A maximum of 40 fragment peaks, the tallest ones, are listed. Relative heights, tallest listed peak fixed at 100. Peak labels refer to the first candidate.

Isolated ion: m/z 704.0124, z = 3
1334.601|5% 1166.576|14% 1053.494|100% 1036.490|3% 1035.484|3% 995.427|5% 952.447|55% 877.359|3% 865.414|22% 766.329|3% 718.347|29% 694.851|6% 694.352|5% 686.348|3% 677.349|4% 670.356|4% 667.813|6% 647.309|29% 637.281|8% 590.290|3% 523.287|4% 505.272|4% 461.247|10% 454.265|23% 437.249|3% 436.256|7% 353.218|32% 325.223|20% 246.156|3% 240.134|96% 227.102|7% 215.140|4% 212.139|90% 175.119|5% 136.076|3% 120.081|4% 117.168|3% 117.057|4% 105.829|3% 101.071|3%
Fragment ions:
* 101.07 = Q immonium
* 136.08 = Y immonium
* 637.28 = y5+
* 647.31 = y16+++
* 667.81 = y11++
* 677.35 = b6+
* 766.33 = y6+
* 877.36 = y7-NH3+
* 995.43 = y8+
* 1334.60 = y11+
Candidates, best first: {"VAYTELVPEITQEPDYDK": "90%"}
PTMs: none | Explained intensity: 11% | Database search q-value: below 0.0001 | Observed mass: 2109.015 Da | Order not shown by the fragments: V1-A2, Y3-L6, P8-I10, T11-Q12, P14-K18

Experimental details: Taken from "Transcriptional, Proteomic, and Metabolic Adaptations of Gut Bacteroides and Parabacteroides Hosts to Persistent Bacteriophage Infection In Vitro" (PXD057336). The digestion used trypsin. The instrument in this experiment was Orbitrap Exploris 480; ions were fragmented by HCD.